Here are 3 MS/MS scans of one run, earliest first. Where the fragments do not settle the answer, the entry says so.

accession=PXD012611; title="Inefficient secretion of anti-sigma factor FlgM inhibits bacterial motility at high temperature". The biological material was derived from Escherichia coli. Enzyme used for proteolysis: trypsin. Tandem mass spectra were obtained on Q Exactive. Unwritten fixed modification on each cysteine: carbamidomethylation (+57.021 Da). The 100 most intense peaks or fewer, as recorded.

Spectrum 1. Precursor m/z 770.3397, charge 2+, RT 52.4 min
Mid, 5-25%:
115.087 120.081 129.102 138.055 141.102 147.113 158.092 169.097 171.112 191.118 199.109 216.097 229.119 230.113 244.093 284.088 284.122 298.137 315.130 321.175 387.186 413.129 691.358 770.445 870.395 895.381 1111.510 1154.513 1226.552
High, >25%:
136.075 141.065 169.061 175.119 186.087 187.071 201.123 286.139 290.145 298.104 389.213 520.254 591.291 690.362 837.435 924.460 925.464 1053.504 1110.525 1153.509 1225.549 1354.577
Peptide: unassigned

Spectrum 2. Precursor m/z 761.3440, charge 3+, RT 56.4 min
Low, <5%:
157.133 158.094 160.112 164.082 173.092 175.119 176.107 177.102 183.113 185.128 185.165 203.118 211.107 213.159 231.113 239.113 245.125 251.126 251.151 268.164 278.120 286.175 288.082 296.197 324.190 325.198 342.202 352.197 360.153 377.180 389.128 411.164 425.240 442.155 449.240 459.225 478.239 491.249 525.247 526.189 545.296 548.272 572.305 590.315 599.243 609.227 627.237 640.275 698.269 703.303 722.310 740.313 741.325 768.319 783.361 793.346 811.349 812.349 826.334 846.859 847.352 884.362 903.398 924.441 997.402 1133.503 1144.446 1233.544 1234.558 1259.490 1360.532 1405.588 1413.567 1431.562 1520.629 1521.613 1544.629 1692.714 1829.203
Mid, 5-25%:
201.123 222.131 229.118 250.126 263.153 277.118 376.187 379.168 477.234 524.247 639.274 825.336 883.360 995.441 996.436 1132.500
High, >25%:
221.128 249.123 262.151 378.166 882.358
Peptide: unidentified

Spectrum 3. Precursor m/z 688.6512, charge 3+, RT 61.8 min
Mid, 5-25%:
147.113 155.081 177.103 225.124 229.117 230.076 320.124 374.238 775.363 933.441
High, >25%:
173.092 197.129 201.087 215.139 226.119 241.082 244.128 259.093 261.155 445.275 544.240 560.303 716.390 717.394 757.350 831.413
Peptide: unidentified